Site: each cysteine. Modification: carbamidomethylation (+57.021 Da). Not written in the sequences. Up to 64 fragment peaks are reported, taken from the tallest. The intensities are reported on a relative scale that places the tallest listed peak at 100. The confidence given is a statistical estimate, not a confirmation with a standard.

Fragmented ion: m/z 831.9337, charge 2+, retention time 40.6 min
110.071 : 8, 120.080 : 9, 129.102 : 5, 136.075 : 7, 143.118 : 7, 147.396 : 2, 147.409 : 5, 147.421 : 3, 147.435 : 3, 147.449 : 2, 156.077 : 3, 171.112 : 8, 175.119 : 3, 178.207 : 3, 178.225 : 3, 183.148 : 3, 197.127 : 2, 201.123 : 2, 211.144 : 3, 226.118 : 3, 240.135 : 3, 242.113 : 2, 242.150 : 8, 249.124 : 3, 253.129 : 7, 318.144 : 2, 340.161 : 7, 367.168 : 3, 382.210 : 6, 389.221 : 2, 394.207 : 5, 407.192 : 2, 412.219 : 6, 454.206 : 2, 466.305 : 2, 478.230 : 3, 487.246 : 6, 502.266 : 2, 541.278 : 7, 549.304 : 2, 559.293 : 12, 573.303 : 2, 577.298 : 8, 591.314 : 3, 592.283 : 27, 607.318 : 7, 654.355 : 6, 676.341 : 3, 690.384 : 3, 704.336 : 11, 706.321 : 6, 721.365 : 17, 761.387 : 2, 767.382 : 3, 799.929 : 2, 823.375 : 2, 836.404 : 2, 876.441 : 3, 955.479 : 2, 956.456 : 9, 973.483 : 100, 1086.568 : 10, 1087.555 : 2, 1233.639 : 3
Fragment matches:
ion	m/z
y1 +H	156.077
y2 +P	253.129
y3 +N	367.168
y5 +PQ	592.283
y6 +N	706.321
y8 +GL	876.441
y9 +P	973.483
y9^2	487.246
y10 +I	1086.568
y11 +F	1233.639
b2 +AV	171.112
b3 +A	242.150
b6 +STF	577.298
b7 +I	690.384
y9-17	956.456
b5-18	412.219
b6-18	559.293
a2	143.118
a6	549.304
internal IP-28	183.148
internal IP	211.144
internal PQ	226.118
internal TF	249.124
internal NPQ	340.161
internal PGLN	382.210
internal ASTF	407.192
internal NPQN	454.206
internal PGLNPQ	607.318
imm. H	110.071
imm. F	120.080
y10+i	1087.555
Sequences that fit:
1) AVASTFIPGLNPQNPH [very strong]
PTMs: none
Molecular formula: C75H115N21O22
Monoisotopic mass: 1661.8526 Da
Share of listed intensity explained: 69%
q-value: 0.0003
Neutral mass: 1661.853 Da
Termini: one end was not made by the enzyme

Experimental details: The sample: run type: standard; material: synthetic tryptic peptide pool. The measurements used Orbitrap Fusion ETD as the mass spectrometer and HCD for fragmentation. Sample: chemically synthesised peptides.